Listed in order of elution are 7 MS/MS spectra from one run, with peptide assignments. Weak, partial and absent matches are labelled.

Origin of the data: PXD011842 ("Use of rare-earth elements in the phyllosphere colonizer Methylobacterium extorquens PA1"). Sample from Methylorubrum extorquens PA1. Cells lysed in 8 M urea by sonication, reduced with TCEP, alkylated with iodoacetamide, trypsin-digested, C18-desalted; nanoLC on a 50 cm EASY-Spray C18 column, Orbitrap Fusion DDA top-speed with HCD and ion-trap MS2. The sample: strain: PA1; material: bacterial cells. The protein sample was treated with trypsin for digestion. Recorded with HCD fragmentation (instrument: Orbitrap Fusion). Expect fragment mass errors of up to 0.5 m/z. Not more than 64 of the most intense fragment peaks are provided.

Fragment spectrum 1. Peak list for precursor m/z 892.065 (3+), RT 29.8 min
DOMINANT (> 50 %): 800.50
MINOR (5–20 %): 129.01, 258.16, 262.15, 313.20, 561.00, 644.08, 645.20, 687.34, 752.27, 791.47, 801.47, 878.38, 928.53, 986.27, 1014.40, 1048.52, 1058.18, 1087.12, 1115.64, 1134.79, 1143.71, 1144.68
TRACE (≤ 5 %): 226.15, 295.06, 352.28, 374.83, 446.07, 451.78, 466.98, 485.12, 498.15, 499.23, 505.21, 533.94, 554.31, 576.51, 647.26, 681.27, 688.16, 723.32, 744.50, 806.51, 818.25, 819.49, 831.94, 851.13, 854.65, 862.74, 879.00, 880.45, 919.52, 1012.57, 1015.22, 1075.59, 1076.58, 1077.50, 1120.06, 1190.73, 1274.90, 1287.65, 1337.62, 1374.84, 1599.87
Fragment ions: b2 (129.01); b3 (258.16); y2 (262.15); y6^2+ (374.83); b5 (446.07); b6-H2O (485.12); y4 (505.21); y12^2+ (644.08); b8 (647.26); y14^2+ (723.32); y16-H2O^2+ (791.47); y16^2+ (800.50); b10 (818.25); y18^2+ or b21^2+ (878.38); y8 (919.52); y21^2+ (1014.40); y9 (1048.52); y22^2+ (1058.18); b13 (1075.59); y25^2+ (1143.71); y12 (1287.65); y16 (1599.87)
Best candidate: AGEMGGGSGNTGVPGASPAAEGNKN(deam)QDSR
Chance of being right: 0.70
Lower-ranked matches: AGEMGGGSGNTGVPGASPAAEGN(deam)KNQDSR, probability 0.20

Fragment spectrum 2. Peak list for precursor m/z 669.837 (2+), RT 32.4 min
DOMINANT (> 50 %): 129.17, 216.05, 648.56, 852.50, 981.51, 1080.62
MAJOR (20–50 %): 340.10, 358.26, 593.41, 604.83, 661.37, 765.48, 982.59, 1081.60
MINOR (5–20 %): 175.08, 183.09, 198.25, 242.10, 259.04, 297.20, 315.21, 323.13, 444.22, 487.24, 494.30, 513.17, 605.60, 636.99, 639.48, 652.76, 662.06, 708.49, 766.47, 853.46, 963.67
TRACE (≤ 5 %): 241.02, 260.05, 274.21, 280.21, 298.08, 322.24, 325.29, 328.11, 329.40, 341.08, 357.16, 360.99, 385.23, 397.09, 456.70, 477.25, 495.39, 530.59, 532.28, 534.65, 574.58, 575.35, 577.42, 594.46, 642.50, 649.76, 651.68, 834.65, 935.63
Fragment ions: y1 (175.08); b2-NH3 (242.10); b2 (259.04); y2 (274.21); b3-H2O (340.10); b3 (358.26); y4-NH3 (477.25); b4 (487.24); y4 (494.30); y4 iso1 (495.39); y5 (593.41); y5 iso1 (594.46); y11^2+ (604.83); y6 (708.49); y7 (765.48); y7 iso1 (766.47); y8 (852.50); y8 iso1 (853.46); y9 (981.51); y9 iso1 (982.59); y10 (1080.62); y10 iso1 (1081.60)
Best candidate: (carb)-SKVESGDVGYVR
Chance of being right: 0.60
Lower-ranked matches: SK(carb)VESGDVGYVR, probability 0.25

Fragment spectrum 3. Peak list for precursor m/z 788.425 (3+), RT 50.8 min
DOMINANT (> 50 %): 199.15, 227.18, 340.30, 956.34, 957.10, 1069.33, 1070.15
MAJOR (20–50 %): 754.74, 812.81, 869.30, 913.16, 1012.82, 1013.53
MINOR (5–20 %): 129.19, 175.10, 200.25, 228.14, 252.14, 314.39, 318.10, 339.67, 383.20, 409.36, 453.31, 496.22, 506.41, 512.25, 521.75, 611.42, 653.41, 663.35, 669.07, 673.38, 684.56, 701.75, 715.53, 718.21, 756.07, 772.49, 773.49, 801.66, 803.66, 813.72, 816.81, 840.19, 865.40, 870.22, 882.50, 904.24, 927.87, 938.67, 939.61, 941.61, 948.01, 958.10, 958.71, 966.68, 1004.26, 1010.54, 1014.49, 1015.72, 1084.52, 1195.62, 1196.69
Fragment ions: y1-H2O (129.19); a2 (199.15); b2 (227.18); b3 (340.30); b4 (453.31); y15^2+ or y7 (754.74); y16^2+ (812.81); y8-NH3 (865.40); y17^2+ (869.30); y8 (882.50); b18^2+ (913.16); y19^2+ (956.34); y10 (1010.54); y20^2+ (1012.82); y21^2+ (1069.33); y12 (1195.62)
Best candidate: IIIISSIN(deam)GQKGQAGQTNYSAAK
Chance of being right: 0.75
Lower-ranked matches: IIIISSINGQKGQ(deam)AGQTNYSAAK, probability 0.15

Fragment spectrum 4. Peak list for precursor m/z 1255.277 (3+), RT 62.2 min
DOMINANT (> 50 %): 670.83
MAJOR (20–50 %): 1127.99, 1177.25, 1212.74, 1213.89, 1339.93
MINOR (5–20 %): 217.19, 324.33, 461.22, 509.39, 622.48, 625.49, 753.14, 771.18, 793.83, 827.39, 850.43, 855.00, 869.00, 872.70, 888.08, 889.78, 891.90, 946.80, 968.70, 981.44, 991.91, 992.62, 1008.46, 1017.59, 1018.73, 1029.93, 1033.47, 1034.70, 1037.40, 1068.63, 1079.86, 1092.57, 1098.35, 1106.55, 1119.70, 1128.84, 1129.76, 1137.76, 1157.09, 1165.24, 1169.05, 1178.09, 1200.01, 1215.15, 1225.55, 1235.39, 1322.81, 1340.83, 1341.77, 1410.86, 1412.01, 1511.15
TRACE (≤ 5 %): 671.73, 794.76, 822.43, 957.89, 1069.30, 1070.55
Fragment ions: y9^2+ (509.39); y13^2+ (670.83); b7 (850.43); y9 (1017.59); b18^2+ (1034.70); b10 (1119.70); b20^2+ (1127.99); b21^2+ (1177.25); b22^2+ or y23-H2O^2+ (1212.74); y25^2+ or y13-NH3 (1322.81); y13 (1339.93); y13 iso1 (1340.83); y14 (1410.86); y14 iso1 (1412.01)
Best candidate: VITHENRPATSDNPEDYQDAVAPPGAPFQALATNR at M+1
Chance of being right: 0.80

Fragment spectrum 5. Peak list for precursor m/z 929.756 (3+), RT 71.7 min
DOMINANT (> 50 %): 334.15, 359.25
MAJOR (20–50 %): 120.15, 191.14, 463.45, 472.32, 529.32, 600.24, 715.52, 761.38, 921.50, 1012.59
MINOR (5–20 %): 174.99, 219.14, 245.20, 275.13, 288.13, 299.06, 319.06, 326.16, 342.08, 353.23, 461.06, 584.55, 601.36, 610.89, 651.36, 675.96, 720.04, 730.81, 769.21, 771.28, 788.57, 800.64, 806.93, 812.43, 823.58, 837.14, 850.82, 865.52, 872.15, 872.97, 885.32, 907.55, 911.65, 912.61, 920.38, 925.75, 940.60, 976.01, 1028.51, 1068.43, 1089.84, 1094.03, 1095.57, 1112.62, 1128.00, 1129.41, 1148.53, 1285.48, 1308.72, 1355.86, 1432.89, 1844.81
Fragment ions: immonium F (120.15); a2 (191.14); b2 (219.14); y2-NH3 (245.20); b3 (334.15); y3 (359.25); y9^2+ (463.45); y4 (472.32); y5 (529.32); y6 (600.24); y6 iso1 (601.36); b6-H2O (651.36); y7 (715.52); y9-H2O (907.55); y10 (1012.59); b10 (1112.62); y24^2+ or y13 (1285.48); b17-H2O (1844.81)
Best candidate: AFDAYTDRN(deam)GQDFGTDSPLDAGIPSR
Chance of being right: 0.90

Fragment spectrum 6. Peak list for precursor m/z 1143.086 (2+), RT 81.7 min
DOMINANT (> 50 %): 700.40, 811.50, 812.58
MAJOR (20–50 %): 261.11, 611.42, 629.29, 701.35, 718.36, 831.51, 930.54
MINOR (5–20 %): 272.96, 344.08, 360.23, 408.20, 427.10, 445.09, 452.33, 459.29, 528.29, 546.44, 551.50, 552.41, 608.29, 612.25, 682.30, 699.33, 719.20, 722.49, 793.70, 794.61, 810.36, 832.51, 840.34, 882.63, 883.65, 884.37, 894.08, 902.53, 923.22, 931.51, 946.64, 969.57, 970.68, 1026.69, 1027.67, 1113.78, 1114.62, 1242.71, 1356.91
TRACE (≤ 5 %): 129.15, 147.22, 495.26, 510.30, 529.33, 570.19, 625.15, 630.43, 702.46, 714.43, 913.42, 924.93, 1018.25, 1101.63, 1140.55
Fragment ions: y1-H2O (129.15); y1 (147.22); y2 (261.11); b3 (344.08); y3 (360.23); b4-H2O (427.10); b4 (445.09); y4 (459.29); b5-H2O (528.29); y5 or b5 (546.44); b6-H2O (629.29); b7-H2O (700.40); y7 (714.43); b7 (718.36); b7 iso1 (719.20); y8-NH3 (794.61); y8 (811.50); y8 iso1 (812.58); b8 (831.51); b8 iso1 (832.51); y9 (882.63); y9 iso1 (883.65); a9 (902.53); b9-NH3 (913.42); b9 (930.54); b9 iso1 (931.51); y10 (969.57); y10 iso1 (970.68); y11 or b10-NH3 (1026.69); y12 (1113.78); y12 iso1 (1114.62)
Best candidate: (carb)-DNATTTALVLESGSAPPASVVNK
Chance of being right: 0.85

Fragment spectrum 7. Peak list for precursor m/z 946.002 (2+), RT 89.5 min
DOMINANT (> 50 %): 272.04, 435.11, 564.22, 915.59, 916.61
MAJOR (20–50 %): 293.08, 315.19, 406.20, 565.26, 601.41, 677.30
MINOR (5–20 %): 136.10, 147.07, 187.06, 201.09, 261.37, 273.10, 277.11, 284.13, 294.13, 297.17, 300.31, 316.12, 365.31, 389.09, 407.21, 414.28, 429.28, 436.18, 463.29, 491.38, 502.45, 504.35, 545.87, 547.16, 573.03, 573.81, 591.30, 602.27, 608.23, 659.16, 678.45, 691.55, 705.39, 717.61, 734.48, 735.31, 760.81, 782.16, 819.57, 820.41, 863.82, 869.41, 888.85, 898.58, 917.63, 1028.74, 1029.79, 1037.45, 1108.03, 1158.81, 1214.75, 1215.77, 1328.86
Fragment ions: immonium Y (136.10); y1 (147.07); y2-NH3 (201.09); b2 (272.04); y3-H2O (297.17); y3 (315.19); y4 (414.28); b3 (435.11); b3 iso1 (436.18); b4-NH3 (547.16); b4 (564.22); b4 iso1 (565.26); y6-NH3 (591.30); y6 (608.23); b5-H2O (659.16); b5 (677.30); b5 iso1 (678.45); b6 (734.48); b6 iso1 (735.31); y9-NH3 (898.58); y9 (915.59); y9 iso1 (916.61); y10 (1028.74); y12 (1214.75)
Best candidate: (carb)-DLYELGEIPPLGHVPAK
Chance of being right: 0.85